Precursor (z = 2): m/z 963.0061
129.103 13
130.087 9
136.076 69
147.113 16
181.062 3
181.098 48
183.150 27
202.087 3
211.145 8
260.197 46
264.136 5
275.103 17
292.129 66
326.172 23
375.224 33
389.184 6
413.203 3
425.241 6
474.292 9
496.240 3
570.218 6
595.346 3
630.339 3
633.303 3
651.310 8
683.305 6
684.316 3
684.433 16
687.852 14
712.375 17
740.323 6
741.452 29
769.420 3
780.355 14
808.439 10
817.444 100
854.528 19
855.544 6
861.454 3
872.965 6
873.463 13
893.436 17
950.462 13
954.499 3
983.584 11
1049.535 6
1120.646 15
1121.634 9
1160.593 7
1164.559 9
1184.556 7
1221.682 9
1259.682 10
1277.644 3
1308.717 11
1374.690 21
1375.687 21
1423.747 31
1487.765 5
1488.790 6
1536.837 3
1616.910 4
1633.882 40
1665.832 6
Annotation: {"y1 +K": 147.113, "y2 +L": 260.197, "y3 +D": 375.224, "y4 +V": 474.292, "y6 +PL": 684.433, "y7 +G": 741.452, "y8 +L": 854.528, "y9 +E": 983.584, "y10 +H": 1120.646, "y11 +T": 1221.682, "y12 +S": 1308.717, "y13 +N(+0.98)": 1423.747, "y13²⁺": 712.375, "y14 +I": 1536.837, "y15 +P": 1633.882, "y15²⁺": 817.444, "b2 +YQ": 292.129, "b3 +P": 389.184, "b10": 1184.556, "b15": 1665.832, "y1-H2O": 129.103, "y1-NH3": 130.087, "y15-H2O²⁺": 808.439, "y16-NH3²⁺": 872.965, "b2-NH3": 275.103, "a2": 264.136, "p-NH3²⁺": 954.499, "int. PI-CO": 183.150, "int. PI": 211.145, "int. PIN(+0.98)": 326.172, "int. PIN(+0.98)S": 413.203, "int. PLVD": 425.241, "int. PIN(+0.98)STH": 651.310, "immonium Y": 136.076}
Suggested sequence: YQPIN(+0.98)STHELGPLVDLK (prob. 0.99)
Formula: C87H137N21O28 | Calculated monoisotopic mass: 1923.9942 Da | Precursor error: +1.8 ppm | Intensity explained: 72% | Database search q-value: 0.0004 | Source protein: Neuronal cell adhesion molecule (NRCAM, Q92823) | Location: 989-1005 | Observed mass: 1923.998 Da | Order not shown by the fragments: Y1-Q2, P12-L13

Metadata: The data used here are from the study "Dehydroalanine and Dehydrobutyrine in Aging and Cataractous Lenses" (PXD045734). Sample: Homo sapiens. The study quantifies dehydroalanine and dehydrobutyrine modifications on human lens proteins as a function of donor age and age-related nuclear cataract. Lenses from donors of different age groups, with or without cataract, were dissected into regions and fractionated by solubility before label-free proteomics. Sample details: material: lens fiber cells; extract: urea-insoluble fraction. For digestion, trypsin was used. Instrument: Q Exactive; fragmentation: HCD.